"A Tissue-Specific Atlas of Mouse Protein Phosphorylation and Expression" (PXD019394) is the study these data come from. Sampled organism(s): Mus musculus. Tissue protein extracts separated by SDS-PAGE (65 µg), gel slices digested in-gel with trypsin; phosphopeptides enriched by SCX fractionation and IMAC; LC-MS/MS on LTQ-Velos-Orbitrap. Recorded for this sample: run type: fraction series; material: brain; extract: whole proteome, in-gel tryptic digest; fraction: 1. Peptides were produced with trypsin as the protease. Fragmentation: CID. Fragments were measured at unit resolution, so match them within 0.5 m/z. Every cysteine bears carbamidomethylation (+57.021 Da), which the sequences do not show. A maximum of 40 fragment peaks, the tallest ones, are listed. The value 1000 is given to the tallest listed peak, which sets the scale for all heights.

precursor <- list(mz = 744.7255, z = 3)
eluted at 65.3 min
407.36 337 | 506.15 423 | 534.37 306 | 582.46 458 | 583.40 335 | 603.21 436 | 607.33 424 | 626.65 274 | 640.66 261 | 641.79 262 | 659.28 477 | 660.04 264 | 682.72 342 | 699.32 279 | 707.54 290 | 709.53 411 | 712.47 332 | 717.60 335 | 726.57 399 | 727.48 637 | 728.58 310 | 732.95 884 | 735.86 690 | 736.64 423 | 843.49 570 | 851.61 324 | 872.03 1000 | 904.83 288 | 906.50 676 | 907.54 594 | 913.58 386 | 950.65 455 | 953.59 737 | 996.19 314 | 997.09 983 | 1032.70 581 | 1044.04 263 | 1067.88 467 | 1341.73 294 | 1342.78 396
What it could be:
- GELKPMQVALSQDDLTVLM[Oxidation]K - 90%
Mods: oxidation on M19 | Molecular formula: C96H166N24O32S2 | Calculated monoisotopic mass: 2231.1541 Da | Intensity explained: 18% | Bonds covered: 5 of 19 | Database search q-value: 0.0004 | Organism: Mus musculus | Neutral mass: 2231.155 Da | Residues the ladder does not order: G1-L10, S11-Q12, D14-L15, T16-V17, L18-K20
Marked peaks: 407.36 y3; 607.33 y5; 950.65 y8; 1067.88 b10; 534.37 b10++; 641.79 b12++; 699.32 b13++; 913.58 b17++; 904.83 b17-H2O++